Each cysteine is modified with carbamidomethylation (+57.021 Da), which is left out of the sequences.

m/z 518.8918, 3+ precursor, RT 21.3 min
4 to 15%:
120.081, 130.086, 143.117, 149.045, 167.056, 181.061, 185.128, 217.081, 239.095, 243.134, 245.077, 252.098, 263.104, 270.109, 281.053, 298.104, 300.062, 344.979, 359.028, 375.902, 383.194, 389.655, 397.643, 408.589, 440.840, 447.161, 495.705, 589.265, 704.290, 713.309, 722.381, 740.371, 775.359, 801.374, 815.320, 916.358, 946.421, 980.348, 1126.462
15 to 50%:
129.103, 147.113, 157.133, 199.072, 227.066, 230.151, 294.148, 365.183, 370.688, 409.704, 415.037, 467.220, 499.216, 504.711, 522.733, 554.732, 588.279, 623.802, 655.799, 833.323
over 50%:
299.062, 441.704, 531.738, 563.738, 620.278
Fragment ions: 147.113 y1+, 294.148 y2+, 441.704 y7++, 499.216 y8++, 1126.462 y9+, 563.738 y9++, 620.278 y10++, 655.799 y11++, 713.309 y12++, 245.077 b2+, 129.103 y1-H2O+, 130.086 y1-NH3+, 230.151 y2-CH4SO+, 409.704 y7-CH4SO++, 467.220 y8-CH4SO++, 531.738 y9-CH4SO++, 554.732 y9-H2O++, 588.279 y10-CH4SO++, 623.802 y11-CH4SO++, 227.066 b2-H2O+, 298.104 b3-H2O+, 217.081 a2+
Proposed sequence: EDALEDTRDSEM(+15.99)K [firm, 99%]
Monoisotopic mass: 1553.6515 Da | Precursor error: +1.3 ppm | Bonds covered: 8 of 12 | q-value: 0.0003 | Protein's organism: Mus musculus | Order not fixed by the main ion series: T7-E11

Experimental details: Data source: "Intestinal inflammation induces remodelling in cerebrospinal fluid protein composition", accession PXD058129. This one is from Mus musculus. The sample: material: cerebrospinal fluid; extract: ENRICH-iST bead enrichment. Proteolytic enzyme: trypsin. The measurements were made on Q Exactive.